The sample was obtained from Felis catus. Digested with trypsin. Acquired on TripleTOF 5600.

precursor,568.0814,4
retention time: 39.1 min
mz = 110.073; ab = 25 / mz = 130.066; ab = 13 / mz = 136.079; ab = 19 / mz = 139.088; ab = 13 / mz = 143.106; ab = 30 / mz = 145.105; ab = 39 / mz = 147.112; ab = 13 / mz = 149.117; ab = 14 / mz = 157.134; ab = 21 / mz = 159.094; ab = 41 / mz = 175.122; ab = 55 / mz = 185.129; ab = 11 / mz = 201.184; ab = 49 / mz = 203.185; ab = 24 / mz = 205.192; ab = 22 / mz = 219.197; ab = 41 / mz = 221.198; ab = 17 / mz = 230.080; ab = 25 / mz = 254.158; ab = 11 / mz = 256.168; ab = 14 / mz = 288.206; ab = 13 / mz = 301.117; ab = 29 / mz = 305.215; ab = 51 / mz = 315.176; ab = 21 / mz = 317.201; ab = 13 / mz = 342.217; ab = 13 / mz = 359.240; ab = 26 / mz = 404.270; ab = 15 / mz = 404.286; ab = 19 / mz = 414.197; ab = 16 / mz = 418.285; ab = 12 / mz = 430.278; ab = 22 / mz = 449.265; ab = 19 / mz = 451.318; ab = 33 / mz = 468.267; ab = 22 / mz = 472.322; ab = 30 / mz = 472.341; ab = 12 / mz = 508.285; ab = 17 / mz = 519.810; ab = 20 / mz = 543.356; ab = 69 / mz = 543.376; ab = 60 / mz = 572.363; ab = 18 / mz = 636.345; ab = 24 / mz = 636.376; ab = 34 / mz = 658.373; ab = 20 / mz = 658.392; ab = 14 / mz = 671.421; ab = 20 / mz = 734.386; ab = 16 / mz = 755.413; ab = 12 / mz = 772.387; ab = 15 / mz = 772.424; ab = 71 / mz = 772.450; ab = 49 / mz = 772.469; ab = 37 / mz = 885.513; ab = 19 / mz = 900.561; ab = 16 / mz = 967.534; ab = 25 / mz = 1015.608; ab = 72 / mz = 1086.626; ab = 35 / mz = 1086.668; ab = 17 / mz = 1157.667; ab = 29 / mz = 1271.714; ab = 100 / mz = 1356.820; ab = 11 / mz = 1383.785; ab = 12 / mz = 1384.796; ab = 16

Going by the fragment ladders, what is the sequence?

With a charge of 4+, the precursor at m/z 568.0814 amounts to 2268.296 Da as a neutral molecule.

y ions: C-terminus first, starting mass water plus a proton (19.018):
y1 175.122: +156.104 = R
y2 288.206: +113.084 = L/I
y3 359.240: +71.034 = A
y4 472.322: +113.082 = L/I
y5 543.356: +71.034 = A
y6 658.392: +115.036 = D
y7 772.424: +114.032 = N
y8 885.513: +113.089 = L/I
Interval from the last y ion to the full peptide (MH+): 1383.79 = a gap of unknown composition

b ladder as read from the N-terminus, with a proton (1.007) as the base:
b1 468.267: +467.260 = Y with the terminal +304.21
b2 900.561: +432.294 = K(+304.21)
b3 1015.608: +115.047 = D
b4 1086.626: +71.018 = A
b5 1157.667: +71.041 = A
b6 1271.714: +114.047 = N
b7 1384.796: +113.082 = L/I

The spectrum is assigned to [iTRAQ8plex]-YK[iTRAQ8plex]DAANLLNDALAIR, calculated mass 2268.305 Da. The steps do not tell L from I, so the letters chosen there are not shown by the ladders.

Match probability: 99%
What each peak is:
mz,ion
1271.71,b(6)
1015.61,b(3)
772.42,y(7)
543.36,y(5)
175.12,y(1)
1086.63,b(4)
636.38,b(6)^2+
472.32,y(4)
1157.67,b(5)
359.24,y(3)
468.27,b(1)
885.51,y(8)
1384.80,b(7)
414.20,int(LNDA)
900.56,b(2)
658.39,y(6)
342.22,y(3)-NH3
288.21,y(2)
755.41,y(7)-NH3